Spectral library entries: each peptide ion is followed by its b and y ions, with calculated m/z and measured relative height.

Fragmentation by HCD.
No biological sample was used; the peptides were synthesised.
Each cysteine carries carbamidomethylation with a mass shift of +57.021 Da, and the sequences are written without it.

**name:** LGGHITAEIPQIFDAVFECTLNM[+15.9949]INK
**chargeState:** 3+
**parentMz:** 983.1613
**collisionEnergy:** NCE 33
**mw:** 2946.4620
|peak_mz|I|annotation|
|---|---|---|
|147.113|0.14|y1|
|171.113|0.04|b2|
|228.134|0.49|b3|
|261.156|0.15|y2|
|365.193|0.08|b4|
|374.240|0.07|y3|
|478.277|0.14|b5|
|521.275|0.09|y4|
|559.304|0.10|b11^2|
|579.325|0.07|b6|
|615.846|0.05|b12^2|
|635.318|0.61|y5|
|650.362|0.07|b7|
|748.402|0.08|y6|
|779.405|0.44|b8|
|782.412|0.05|b15^2|
|849.450|0.15|y7|
|892.489|1.00|b9|
|1117.600|0.24|b11|
|1230.684|0.09|b12|
|1377.753|0.11|b13|
$$$$

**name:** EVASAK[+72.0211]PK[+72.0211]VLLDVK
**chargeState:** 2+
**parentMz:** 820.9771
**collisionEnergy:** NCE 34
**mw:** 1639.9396
|peak_mz|I|annotation|
|---|---|---|
|147.113|0.09|y1|
|229.118|0.22|b2|
|246.181|0.16|y2|
|300.155|0.08|b3|
|361.208|0.07|y3|
|387.187|0.04|b4|
|458.225|0.03|b5|
|474.292|0.09|y4|
|492.310|0.07|y8^2|
|587.376|0.18|y5|
|592.368|0.05|y9^2|
|658.341|0.02|b6|
|686.445|0.09|y6|
|886.561|0.05|y7|
|983.614|1.00|y8|
|1167.662|0.01|b10|
|1183.730|0.18|y9|
|1254.767|0.07|y10|
|1341.799|0.09|y11|
|1412.836|0.06|y12|
$$$$

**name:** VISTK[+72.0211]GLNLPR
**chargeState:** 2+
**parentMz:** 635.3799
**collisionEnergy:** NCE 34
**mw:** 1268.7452
|peak_mz|I|annotation|
|---|---|---|
|175.119|0.43|y1|
|213.160|0.09|b2|
|272.172|0.51|y2|
|300.192|0.66|b3|
|385.256|0.14|y3|
|499.299|0.16|y4|
|669.404|1.00|y6|
$$$$

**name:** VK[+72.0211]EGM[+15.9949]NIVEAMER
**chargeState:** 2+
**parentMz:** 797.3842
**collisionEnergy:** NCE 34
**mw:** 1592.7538
|peak_mz|I|annotation|
|---|---|---|
|175.119|1.00|y1|
|300.192|0.54|b2|
|429.234|0.20|b3|
|486.256|0.08|b4|
|635.282|0.20|y5|
|734.350|0.32|y6|
|1165.534|0.29|y10|
|1294.577|0.43|y11|
$$$$

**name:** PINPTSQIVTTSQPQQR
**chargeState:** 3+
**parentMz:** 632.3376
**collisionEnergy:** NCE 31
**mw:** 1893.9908
|peak_mz|I|annotation|
|---|---|---|
|175.119|0.86|y1|
|211.144|0.14|b2|
|264.648|0.10|y4^2|
|303.178|0.06|y2|
|325.187|0.25|b3|
|372.193|0.53|y6^2|
|523.287|0.19|b5|
|528.289|1.00|y4|
|610.320|0.16|b6|
|643.347|0.07|y11^2|
|656.347|0.16|y5|
|738.378|0.46|b7|
|743.379|0.46|y6|
|844.427|0.33|y7|
|851.462|0.34|b8|
|945.475|0.68|y8|
|950.531|0.04|b9|
|1044.543|0.16|y9|
$$$$

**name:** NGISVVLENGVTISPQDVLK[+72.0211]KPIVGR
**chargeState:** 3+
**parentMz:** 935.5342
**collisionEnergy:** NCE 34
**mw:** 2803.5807
|peak_mz|I|annotation|
|---|---|---|
|172.072|0.43|b2|
|175.119|0.05|y1|
|285.156|1.00|b3|
|471.256|0.07|b5|
|570.325|0.06|b6|
|926.494|0.23|b9|
|983.516|0.07|b10|
|1183.632|0.11|b12|
|1296.716|0.03|b13|
|1508.880|0.03|y13|
$$$$

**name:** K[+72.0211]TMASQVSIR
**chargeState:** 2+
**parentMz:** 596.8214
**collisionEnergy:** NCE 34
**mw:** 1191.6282
|peak_mz|I|annotation|
|---|---|---|
|175.119|0.15|y1|
|288.203|0.02|y2|
|302.171|0.21|b2|
|375.235|0.10|y3|
|433.212|0.10|b3|
|474.303|0.07|y4|
|504.249|0.02|b4|
|602.362|0.06|y5|
|689.394|0.39|y6|
|760.431|0.50|y7|
|891.472|1.00|y8|
|992.519|0.52|y9|
$$$$

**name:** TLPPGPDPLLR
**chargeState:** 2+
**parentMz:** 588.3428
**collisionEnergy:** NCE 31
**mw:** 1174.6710
|peak_mz|I|annotation|
|---|---|---|
|175.119|0.25|y1|
|215.139|0.12|b2|
|288.203|0.02|y2|
|307.187|0.01|y5^2|
|312.192|0.01|b3|
|355.713|0.03|y6^2|
|384.224|0.02|y7^2|
|401.287|0.01|y3|
|432.751|0.17|y8^2|
|466.266|0.01|b5|
|481.277|1.00|y9^2|
|498.340|0.21|y4|
|613.367|0.03|y5|
|710.420|0.02|y6|
|767.441|0.04|y7|
|864.494|0.10|y8|
|961.547|0.07|y9|
|1001.567|0.01|b10|
$$$$

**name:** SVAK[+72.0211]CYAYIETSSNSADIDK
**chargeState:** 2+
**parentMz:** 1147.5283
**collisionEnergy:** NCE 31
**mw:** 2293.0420
|peak_mz|I|annotation|
|---|---|---|
|147.113|0.19|y1|
|187.108|0.50|b2|
|258.145|0.24|b3|
|262.140|0.39|y2|
|375.224|0.22|y3|
|458.261|0.58|b4|
|490.251|0.37|y4|
|519.241|0.19|y10^2|
|561.288|0.30|y5|
|640.304|0.05|y12^2|
|648.320|0.33|y6|
|679.818|0.08|b11^2|
|762.363|0.10|y7|
|781.355|0.02|b6|
|849.395|0.17|y8|
|902.907|0.07|b16^2|
|918.901|0.02|y16^2|
|936.427|0.41|y9|
|1015.455|0.06|b8|
|1037.475|0.57|y10|
|1166.517|1.00|y11|
|1279.601|0.67|y12|
|1358.630|0.03|b11|
|1442.665|0.82|y13|
|1513.702|0.41|y14|
|1676.765|0.14|y15|
|1733.769|0.14|b15|
$$$$

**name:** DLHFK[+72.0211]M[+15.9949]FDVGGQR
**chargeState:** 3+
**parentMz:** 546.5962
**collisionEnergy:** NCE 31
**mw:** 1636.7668
|peak_mz|I|annotation|
|---|---|---|
|175.119|0.14|y1|
|229.118|0.03|b2|
|258.648|0.02|y5^2|
|303.178|0.02|y2|
|316.162|0.04|y6^2|
|357.184|0.15|b5^2|
|360.199|0.12|y3|
|366.177|0.15|b3|
|389.696|0.01|y7^2|
|417.220|1.00|y4|
|430.702|0.17|b6^2|
|504.236|0.05|b7^2|
|513.246|0.08|b4|
|516.289|0.58|y5|
|561.750|0.03|b8^2|
|563.271|0.01|y9^2|
|611.284|0.01|b9^2|
|631.316|0.23|y6|
|713.362|0.22|b5|
|778.384|0.08|y7|
|860.397|0.19|b6|
|925.420|0.01|y8|
|1007.466|0.03|b7|
|1122.492|0.08|b8|
$$$$

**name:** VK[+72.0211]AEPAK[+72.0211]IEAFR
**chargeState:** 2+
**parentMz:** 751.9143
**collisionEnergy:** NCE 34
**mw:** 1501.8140
|peak_mz|I|annotation|
|---|---|---|
|175.119|0.06|y1|
|300.192|0.38|b2|
|322.187|0.02|y2|
|371.229|0.24|b3|
|393.224|0.07|y3|
|418.237|0.01|y6^2|
|453.756|0.01|y7^2|
|500.271|0.05|b4|
|502.282|0.07|y8^2|
|522.267|0.06|y4|
|635.351|0.08|y5|
|668.361|0.01|b6|
|702.380|0.01|y11^2|
|835.467|0.05|y6|
|868.477|0.01|b7|
|906.504|0.05|y7|
|1003.557|1.00|y8|
|1132.600|0.26|y9|
|1203.637|0.82|y10|
|1403.753|0.02|y11|
$$$$

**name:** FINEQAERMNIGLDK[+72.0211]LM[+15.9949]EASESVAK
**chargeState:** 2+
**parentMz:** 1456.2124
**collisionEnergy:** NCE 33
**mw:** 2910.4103
|peak_mz|I|annotation|
|---|---|---|
|147.113|0.38|y1|
|218.150|0.28|y2|
|261.160|0.27|b2|
|375.203|0.41|b3|
|504.245|0.54|b4|
|632.304|0.21|b5|
|703.341|0.31|b6|
|832.384|1.00|b7|
|1119.525|0.21|b9|
$$$$

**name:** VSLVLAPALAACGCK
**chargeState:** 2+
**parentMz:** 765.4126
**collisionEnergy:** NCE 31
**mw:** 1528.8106
|peak_mz|I|annotation|
|---|---|---|
|147.113|0.11|y1|
|187.108|0.09|b2|
|300.192|0.39|b3|
|307.143|0.02|y2|
|364.165|0.04|y3|
|390.181|0.01|y7^2|
|399.260|0.13|b4|
|474.225|0.08|y9^2|
|509.744|0.01|y10^2|
|512.344|0.03|b5|
|524.196|0.18|y4|
|566.286|0.01|y11^2|
|583.381|0.02|b6|
|595.233|0.13|y5|
|666.270|0.17|y6|
|779.354|0.06|y7|
|850.391|0.04|y8|
|947.444|1.00|y9|
|1018.481|0.34|y10|
|1131.565|0.29|y11|
|1230.633|0.03|y12|
|1343.717|0.01|y13|
|1430.749|0.01|y14|
$$$$